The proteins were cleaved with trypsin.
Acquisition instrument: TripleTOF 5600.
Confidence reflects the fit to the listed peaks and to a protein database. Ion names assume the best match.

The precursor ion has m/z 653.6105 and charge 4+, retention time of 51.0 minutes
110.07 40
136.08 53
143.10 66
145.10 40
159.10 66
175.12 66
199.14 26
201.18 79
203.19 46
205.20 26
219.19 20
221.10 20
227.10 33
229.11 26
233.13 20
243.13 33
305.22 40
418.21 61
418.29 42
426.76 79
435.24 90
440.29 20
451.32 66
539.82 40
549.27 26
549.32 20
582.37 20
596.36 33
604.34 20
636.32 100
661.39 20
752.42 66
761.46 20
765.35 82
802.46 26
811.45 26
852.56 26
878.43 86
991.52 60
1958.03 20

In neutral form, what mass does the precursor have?
It comes to 2610.413 Da, via (m/z − 1.00728) × 4.

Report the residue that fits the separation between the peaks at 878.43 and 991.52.
gap=113.09; residue=leucine or isoleucine (L/I); residue mass=113.08

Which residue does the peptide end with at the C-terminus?
Arginine (R)

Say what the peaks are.
175.12: y1 +R
435.24: y3 +PY
549.27: y4 +N
765.35: y6 +ES
878.43: y7 +L
991.52: y8 +L
539.82: b4 2+
596.36: b5 2+ +L
418.21: y3-NH3
752.42: b8-H2O 2+
802.46: b9-NH3 2+
227.10: internal PE
243.13: internal EL
136.08: immonium Y

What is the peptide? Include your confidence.
- [iTRAQ8plex]-K[iTRAQ8plex]DPELWGSVLLESNPYR, confident, 99%

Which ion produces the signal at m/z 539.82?
The ion b4 2+ accounts for m/z 539.82: the first 4 residues (KDPE), charge 2+.

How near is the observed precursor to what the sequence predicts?
The m/z should be 653.6140 in theory, so the error is -5.3 ppm.

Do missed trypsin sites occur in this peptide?
1 altogether: after K1.

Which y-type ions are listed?
y1, y3, y4, y6, y7 and y8.